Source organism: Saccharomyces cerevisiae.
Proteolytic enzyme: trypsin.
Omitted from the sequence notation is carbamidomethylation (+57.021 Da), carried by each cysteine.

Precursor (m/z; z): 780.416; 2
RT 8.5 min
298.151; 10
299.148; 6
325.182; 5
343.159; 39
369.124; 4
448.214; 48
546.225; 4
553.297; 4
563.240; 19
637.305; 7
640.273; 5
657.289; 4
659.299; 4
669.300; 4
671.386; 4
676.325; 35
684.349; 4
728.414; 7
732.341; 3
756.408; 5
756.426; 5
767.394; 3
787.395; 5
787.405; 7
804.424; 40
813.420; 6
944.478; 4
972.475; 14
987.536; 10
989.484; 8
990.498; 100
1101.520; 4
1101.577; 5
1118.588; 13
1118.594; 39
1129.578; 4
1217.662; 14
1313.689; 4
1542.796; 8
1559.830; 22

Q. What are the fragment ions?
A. 343.159 is b3, 448.214 is y4, 553.297 is b5-NH3, 563.240 is y5, 659.299 is y6-NH3, 676.325 is y6, 684.349 is b12-H2O++, 756.408 is b6, 787.395 is y7-NH3, 804.424 is y7, 990.498 is y8, 1101.577 is y9-NH3, 1118.594 is y9, 1217.662 is y10, 1313.689 is y11-H2O

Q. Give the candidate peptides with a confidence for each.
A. DINVKWKIDGSER (confident, 99%)